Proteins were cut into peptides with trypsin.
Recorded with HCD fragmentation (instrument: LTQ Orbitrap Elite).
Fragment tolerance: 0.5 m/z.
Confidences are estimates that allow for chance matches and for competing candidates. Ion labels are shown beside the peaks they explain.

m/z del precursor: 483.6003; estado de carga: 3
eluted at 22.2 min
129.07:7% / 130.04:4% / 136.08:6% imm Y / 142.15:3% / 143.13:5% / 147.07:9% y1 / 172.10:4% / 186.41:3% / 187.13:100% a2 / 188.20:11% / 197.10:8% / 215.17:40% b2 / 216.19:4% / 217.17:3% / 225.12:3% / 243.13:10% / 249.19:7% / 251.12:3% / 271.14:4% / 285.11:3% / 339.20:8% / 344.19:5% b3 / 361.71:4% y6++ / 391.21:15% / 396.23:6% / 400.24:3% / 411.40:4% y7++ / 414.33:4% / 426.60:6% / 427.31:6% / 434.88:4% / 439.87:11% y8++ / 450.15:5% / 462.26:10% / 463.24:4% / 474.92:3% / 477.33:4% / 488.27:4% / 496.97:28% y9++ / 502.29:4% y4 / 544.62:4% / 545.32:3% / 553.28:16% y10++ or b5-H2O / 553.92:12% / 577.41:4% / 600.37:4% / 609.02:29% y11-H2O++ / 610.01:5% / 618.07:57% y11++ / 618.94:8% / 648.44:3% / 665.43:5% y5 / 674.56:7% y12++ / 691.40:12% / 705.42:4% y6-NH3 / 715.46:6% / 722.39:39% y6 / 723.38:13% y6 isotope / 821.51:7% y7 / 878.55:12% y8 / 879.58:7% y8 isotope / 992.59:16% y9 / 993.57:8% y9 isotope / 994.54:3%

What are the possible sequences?
TLEINGVGYRAQK (almost certain)